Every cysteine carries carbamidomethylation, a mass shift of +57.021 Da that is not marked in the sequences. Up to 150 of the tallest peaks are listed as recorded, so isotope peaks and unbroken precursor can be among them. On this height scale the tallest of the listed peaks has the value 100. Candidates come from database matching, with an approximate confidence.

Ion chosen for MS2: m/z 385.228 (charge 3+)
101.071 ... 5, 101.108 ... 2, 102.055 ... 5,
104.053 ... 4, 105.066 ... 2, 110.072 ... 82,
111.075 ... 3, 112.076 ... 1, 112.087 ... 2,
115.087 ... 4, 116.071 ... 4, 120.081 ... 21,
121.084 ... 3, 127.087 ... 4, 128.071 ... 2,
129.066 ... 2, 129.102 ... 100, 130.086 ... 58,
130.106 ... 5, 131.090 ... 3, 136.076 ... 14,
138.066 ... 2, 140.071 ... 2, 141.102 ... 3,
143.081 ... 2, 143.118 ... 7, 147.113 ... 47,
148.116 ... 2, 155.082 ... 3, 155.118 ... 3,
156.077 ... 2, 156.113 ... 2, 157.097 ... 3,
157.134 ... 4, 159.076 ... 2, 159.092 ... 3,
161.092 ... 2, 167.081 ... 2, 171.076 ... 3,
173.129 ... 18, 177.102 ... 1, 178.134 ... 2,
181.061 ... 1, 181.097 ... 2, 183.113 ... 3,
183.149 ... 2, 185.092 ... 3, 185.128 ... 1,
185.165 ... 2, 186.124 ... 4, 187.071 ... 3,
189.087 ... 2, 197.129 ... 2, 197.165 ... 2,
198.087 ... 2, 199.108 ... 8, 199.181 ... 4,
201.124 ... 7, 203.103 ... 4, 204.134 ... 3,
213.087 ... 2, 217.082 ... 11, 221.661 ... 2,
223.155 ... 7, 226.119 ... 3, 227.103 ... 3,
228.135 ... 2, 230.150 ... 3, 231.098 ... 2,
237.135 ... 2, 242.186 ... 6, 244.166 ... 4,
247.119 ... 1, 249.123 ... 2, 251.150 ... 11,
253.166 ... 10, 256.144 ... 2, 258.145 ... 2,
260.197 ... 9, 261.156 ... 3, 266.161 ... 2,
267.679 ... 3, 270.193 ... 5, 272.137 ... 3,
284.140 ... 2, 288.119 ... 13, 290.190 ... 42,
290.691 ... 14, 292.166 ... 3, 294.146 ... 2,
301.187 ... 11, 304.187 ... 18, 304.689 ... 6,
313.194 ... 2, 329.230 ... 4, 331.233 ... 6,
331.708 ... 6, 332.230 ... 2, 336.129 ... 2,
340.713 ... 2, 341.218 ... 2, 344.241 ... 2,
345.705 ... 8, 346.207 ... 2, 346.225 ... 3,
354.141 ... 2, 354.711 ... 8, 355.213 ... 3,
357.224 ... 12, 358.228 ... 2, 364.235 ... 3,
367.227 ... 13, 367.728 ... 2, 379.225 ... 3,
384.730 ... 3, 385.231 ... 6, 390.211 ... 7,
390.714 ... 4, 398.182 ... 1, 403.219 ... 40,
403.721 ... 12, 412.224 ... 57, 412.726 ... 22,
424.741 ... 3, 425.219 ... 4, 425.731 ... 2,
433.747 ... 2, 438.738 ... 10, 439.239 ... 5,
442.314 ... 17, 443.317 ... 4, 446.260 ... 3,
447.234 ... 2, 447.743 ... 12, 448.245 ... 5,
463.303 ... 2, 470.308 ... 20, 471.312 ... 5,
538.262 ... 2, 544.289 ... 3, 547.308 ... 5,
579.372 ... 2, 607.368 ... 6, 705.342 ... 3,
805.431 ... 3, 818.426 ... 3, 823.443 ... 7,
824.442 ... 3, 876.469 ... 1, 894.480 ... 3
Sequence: LRSLHTDALK
Confidence: near certain, 99%
Mods: none
Molecular formula: C50H88N16O15
Matched intensity: 68%
From protein: Inactive tyrosine-protein kinase PEAK1 (Peak1, Q69Z38)
Taxon: Mus musculus
Precursor neutral mass: 1152.662 Da
Stretches of unproven order: L1-R2
Fragment assignments:
101.108: imm(K)
110.072: imm(H)
111.075: imm(H) 13C
112.087: imm(R-NH3)
127.087: b2-NH3++
129.102: y1-H2O+
130.086: y1-NH3+
130.106: y1-H2O+ 13C
131.090: y1-NH3+ 13C
147.113: y1+
148.116: y1+ 13C
157.134: internal-AL-CO
159.076: internal-DA-CO
173.129: internal-SL-CO
183.113: internal-SL-H2O
185.128: internal-AL
187.071: internal-DA
189.087: internal-TD-CO
201.124: internal-SL
217.082: internal-TD
223.155: internal-LH-CO
242.186: y2-H2O+
251.150: internal-LH
253.166: b2-NH3+
260.197: y2+
270.193: b2+
288.119: internal-TDA
304.187: b5++
304.689: b5++ 13C
329.230: a3+
331.233: y3+
336.129: internal-HTD-H2O
345.705: b6-H2O++
346.207: b6-H2O++ 13C
354.141: internal-HTD
354.711: b6++
355.213: b6++ 13C
357.224: b3+
358.228: b3+ 13C
379.225: precursor-H2O+++
403.219: b7-H2O++
403.721: b7-H2O++ 13C
412.224: b7++
412.726: b7++ 13C
438.738: b8-H2O++
439.239: b8-H2O++ 13C
442.314: a4+
443.317: a4+ 13C
446.260: y4+
447.743: b8++
448.245: b8++ 13C
470.308: b4+
471.312: b4+ 13C
547.308: y5+
579.372: a5+
607.368: b5+
805.431: b7-H2O+
823.443: b7+
824.442: b7+ 13C
876.469: b8-H2O+
894.480: b8+

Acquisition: The sample material stems from Mus musculus. Sample conditions: fraction: SAX fraction pH 11. Peptides were produced with trypsin as the protease. The peptide ions were fragmented by HCD.